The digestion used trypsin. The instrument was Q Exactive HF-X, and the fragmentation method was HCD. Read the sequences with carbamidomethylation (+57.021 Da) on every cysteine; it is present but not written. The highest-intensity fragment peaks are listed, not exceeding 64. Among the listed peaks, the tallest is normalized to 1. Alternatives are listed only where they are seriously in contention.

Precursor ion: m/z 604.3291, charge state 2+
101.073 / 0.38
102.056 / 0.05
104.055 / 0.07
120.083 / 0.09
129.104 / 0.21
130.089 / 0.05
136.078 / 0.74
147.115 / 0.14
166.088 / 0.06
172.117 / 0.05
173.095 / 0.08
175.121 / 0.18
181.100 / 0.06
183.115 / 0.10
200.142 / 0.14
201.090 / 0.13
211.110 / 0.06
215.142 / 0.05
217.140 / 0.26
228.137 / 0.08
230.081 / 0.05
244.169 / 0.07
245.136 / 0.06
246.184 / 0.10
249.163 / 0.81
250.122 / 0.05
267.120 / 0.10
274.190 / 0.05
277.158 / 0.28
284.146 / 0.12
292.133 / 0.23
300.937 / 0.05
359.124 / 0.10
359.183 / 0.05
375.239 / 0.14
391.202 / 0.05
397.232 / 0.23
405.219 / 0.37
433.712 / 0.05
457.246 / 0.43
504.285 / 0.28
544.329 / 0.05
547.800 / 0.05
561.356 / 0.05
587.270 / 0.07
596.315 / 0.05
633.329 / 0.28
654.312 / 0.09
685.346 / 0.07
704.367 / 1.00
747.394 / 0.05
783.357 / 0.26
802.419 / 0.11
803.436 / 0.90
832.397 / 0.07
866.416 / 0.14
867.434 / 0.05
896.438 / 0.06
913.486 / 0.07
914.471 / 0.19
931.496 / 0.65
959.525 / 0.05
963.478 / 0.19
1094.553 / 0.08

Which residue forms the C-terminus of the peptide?
Arginine (R).

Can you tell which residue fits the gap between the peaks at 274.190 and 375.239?
The separation is 101.049, consistent with threonine (T) at residue mass 101.048.

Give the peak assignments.
ion	m/z
y1 +R	175.121
y2 +V	274.190
y3 +T	375.239
y5 +EE	633.329
y7 +VA	803.436
y8 +Q	931.496
y9 +Y	1094.553
b2 +LY	277.158
b3 +Q	405.219
b4 +V	504.285
b6 +AE	704.367
y8-H2O	913.486
y8-NH3	914.471
y8-H2O^2	457.246
a2	249.163
internal AE-CO	173.095
internal QV-CO	200.142
internal AE	201.090
internal QV	228.137
internal YQ	292.133
internal YQV	391.202
immonium Q	101.073
immonium E	102.056
immonium Y	136.078

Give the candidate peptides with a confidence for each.
- LYQVAEETVR (high, 99%)

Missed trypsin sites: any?
None were missed.

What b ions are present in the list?
b2, b3, b4 and b6.